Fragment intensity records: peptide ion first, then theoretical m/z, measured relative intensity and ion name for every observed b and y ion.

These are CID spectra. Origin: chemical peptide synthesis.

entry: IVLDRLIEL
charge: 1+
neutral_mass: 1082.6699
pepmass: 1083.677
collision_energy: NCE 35
peaks:
  441.271: 10  # b4
  597.372: 210  # b5
  643.414: 860  # y5
  710.456: 80  # b6
  758.441: 60  # y6
  823.540: 140  # b7
  871.525: 40  # y7
  952.583: 910  # b8
  970.593: 1000  # y8

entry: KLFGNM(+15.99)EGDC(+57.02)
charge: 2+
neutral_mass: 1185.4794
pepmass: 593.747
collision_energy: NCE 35
peaks:
  179.048: 85  # y1
  242.186: 110  # b2
  294.075: 85  # y2
  351.097: 85  # y3
  389.255: 195  # b3
  418.702: 24  # b7 2+
  446.276: 73  # b4
  447.213: 49  # b8 2+
  480.139: 207  # y4
  504.726: 110  # b9 2+
  560.319: 110  # b5
  627.175: 98  # y5
  707.354: 171  # b6
  741.218: 49  # y6
  798.239: 1000  # y7
  836.397: 219  # b7
  893.419: 159  # b8
  945.308: 268  # y8
  1008.445: 573  # b9

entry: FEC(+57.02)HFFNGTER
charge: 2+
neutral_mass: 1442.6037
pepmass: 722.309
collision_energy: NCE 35
peaks:
  277.118: 40  # b2
  304.162: 20  # y2
  405.209: 20  # y3
  437.149: 110  # b3
  462.231: 130  # y4
  504.238: 160  # y8 2+
  574.208: 180  # b4
  576.274: 300  # y5
  584.254: 1000  # y9 2+
  648.775: 80  # y10 2+
  868.345: 150  # b6
  870.410: 870  # y7
  982.388: 100  # b7
  1007.469: 450  # y8
  1039.409: 30  # b8
  1140.457: 20  # b9
  1167.500: 140  # y9
  1269.499: 50  # b10